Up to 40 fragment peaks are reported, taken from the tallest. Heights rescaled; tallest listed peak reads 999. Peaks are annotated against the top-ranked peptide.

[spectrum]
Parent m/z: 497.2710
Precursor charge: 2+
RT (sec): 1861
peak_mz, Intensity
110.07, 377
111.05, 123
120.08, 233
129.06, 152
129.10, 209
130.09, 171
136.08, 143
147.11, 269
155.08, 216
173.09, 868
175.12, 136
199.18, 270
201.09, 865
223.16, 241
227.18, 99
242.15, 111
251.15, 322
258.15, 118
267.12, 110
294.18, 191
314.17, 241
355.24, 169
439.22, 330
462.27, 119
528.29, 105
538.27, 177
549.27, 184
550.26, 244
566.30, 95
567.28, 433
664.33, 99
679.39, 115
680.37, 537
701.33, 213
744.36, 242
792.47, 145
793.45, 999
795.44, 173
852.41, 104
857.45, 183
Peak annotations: y1 +K (147.11); y3 +YQ[+0.9840] (439.22); y4 +Q (567.28); y5 +I (680.37); y6 +L (793.45); b2 +AE (201.09); b3 +L (314.17); y1-H2O (129.10); y1-NH3 (130.09); y2-H2O (258.15); y4-H2O (549.27); y4-NH3 (550.26); a2 (173.09); internal-LI-CO (199.18); internal-LI (227.18); internal-IQ (242.15); internal-LIQ (355.24); imm Y (136.08)
Top hit: AELIQYQ[+0.9840]K
Est. probability: 0.99
Molecular formula: C45H72N10O15
Calculated monoisotopic mass: 992.5179 Da
Mass error: +9.6 ppm
Matched intensity: 62%
Bond coverage: 5 of 7
Protein's organism: Homo sapiens
Observed mass: 992.527 Da

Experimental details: Sample source (organism): Homo sapiens. Protease: trypsin. Fragmentation type: HCD.